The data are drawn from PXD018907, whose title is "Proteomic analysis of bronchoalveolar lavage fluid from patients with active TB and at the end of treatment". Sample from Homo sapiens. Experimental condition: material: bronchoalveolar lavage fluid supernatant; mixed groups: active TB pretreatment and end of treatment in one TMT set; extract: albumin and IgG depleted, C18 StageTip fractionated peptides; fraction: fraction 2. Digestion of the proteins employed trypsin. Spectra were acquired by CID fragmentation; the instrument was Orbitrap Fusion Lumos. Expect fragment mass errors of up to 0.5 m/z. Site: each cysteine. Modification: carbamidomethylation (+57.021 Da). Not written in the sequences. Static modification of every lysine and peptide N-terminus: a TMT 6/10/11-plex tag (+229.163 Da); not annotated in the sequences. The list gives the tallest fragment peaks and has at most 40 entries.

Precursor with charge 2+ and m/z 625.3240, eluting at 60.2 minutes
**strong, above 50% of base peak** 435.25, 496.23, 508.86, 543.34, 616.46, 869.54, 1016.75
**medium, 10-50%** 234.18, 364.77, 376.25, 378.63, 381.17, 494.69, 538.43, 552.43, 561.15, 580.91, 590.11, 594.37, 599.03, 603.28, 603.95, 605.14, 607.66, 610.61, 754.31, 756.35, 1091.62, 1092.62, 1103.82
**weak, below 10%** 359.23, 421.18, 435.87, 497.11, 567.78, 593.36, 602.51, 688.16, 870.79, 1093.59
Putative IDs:
  EHPYLFSQ 0.99
Modifications: only the fixed ones
Chemical formula: C56[13C]4H85N12[15N]O16
Calculated mass: 1248.6342 Da
Precursor error: -0.6 ppm
Share of listed intensity explained: 56%
Cleavages seen: 7 of 7
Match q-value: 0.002
Protein's organism: Homo sapiens
Precursor neutral mass: 1248.633 Da
Matched peaks: {"234.18": "y2", "381.17": "y3", "754.31": "y6", "359.23": "b1", "496.23": "b2", "593.36": "b3", "756.35": "b4", "869.54": "b5", "435.25": "b5(2+)", "1016.75": "b6", "508.86": "b6(2+)", "1103.82": "b7", "552.43": "b7(2+)", "616.46": "prec-18(2+)", "497.11": "b2 isotope"}